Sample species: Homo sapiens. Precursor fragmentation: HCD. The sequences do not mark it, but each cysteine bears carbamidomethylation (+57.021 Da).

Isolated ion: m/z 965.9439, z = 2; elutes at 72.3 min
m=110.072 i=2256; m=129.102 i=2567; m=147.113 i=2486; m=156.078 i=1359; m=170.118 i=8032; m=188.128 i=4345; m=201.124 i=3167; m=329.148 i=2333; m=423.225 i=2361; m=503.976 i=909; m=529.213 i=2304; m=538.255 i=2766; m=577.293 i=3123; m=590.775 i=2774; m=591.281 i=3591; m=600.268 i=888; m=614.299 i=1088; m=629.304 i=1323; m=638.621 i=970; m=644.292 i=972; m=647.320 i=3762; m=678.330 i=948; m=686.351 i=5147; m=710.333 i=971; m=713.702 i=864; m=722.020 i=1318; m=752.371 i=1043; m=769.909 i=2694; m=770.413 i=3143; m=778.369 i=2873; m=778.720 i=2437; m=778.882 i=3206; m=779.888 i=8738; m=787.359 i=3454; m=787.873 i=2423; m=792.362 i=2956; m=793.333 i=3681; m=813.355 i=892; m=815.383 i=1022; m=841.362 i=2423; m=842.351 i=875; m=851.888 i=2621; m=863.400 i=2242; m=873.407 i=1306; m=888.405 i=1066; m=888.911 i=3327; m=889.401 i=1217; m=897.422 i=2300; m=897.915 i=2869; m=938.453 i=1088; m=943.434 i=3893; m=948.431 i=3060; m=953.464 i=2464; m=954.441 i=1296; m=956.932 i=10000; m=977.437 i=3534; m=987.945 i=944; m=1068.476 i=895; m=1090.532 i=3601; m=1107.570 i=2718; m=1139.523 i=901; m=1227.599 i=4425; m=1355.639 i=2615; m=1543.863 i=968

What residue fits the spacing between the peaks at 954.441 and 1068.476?
Between the peaks lies a gap of 114.035, matching asparagine (N), for which the residue mass is 114.043.

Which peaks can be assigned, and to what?
956.932 [p-H2O^2], 1227.599 [y10], 1090.532 [y9], 977.437 [y8], 787.359 [y14^2], 201.124 [a2], 792.362 [y6], 778.369 [y14-H2O^2], 851.888 [y15^2], 1355.639 [y12], 841.362 [b8], 110.072 [imm H], 863.400 [y7], 156.078 [y1], 629.304 [y5], 954.441 [b9], 614.299 [y10^2], 888.405 [b16^2], 815.383 [b15-NH3^2], 678.330 [y12^2], 1139.523 [b11], 1068.476 [b10], 813.355 [a8]

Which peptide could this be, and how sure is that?
EVESMGAHLNAYSTREH
How sure: very high, 99%

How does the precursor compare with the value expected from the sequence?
+4.8 ppm, based on a calculated m/z of 965.9392.

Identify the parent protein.
Cytochrome b-c1 complex subunit 1, mitochondrial (UQCRC1, P31930), residues 112 to 128.

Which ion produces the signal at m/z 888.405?
That's b16^2 at m/z 888.405, in other words the first 16 residues (EVESMGAHLNAYSTRE), charge 2+.

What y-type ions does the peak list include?
y1, y5, y6, y7, y8, y9, y10, y12, y14 and y15.